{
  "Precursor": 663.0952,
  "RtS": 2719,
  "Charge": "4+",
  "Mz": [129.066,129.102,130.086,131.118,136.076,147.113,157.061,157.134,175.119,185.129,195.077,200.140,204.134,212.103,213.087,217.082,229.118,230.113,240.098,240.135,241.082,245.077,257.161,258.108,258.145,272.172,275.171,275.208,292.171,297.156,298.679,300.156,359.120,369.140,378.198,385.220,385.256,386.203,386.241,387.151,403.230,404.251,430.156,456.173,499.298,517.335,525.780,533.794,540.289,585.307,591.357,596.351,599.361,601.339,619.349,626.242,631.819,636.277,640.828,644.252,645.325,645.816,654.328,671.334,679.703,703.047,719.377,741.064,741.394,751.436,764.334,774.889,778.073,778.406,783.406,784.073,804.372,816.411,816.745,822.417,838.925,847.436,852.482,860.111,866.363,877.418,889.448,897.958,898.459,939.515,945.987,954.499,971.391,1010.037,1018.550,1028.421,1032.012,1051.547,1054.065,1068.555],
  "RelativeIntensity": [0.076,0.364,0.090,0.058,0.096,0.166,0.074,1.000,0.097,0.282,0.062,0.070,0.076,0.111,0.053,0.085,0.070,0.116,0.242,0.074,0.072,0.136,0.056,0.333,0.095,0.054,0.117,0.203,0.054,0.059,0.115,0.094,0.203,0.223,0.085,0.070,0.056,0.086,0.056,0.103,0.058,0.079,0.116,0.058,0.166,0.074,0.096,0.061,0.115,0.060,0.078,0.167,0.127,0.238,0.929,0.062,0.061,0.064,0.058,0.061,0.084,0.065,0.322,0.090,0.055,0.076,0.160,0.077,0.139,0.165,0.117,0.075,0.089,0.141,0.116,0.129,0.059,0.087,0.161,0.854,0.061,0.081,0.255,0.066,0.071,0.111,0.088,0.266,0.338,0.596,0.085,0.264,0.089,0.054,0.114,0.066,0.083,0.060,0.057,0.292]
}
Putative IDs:
* ALDENAKLTQQLEEERIQHQQK (confidence 0.99)
Mods: none
Formula: C111H185N35O40
Error: -0.0 ppm
Organism: Homo sapiens
Fragment ions: y1 at 147.113, y2 at 275.171, y3 at 403.230, y4 at 540.289, y8 2+ at 533.794, y11 2+ at 719.377, y12 2+ at 783.406, y13 2+ at 847.436, y14 2+ at 897.958, y15 2+ at 954.499, y16 2+ at 1018.550, y17 2+ at 1054.065, y17 3+ at 703.047, y18 3+ at 741.064, y19 3+ at 784.073, y20 3+ at 822.417, y21 3+ at 860.111, b2 at 185.129, b3 at 300.156, y1-H2O at 129.102, y1-NH3 at 130.086, y2-H2O at 257.161, y2-NH3 at 258.145, y3-H2O at 385.220, y3-NH3 at 386.203, y12-NH3 2+ at 774.889, y13-NH3 2+ at 838.925, y14-NH3 2+ at 889.448, y15-NH3 2+ at 945.987, y16-NH3 2+ at 1010.037, a2 at 157.134, DEN internal at 359.120, DENA internal at 430.156, y18 3+ M+1 at 741.394, y14 2+ M+1 at 898.459

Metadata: Taxonomy: Homo sapiens. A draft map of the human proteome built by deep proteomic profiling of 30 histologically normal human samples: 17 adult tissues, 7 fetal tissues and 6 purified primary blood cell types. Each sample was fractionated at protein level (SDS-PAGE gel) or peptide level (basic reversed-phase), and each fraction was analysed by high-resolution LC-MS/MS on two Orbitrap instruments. Sample details: clinical group: histologically normal; time: fetal; material: gut; extract: basic reversed-phase peptide fractionation; method: basic reversed-phase fractionation, LTQ Orbitrap Elite; fraction: 17. Digestion: trypsin. The peptide ions were fragmented by HCD.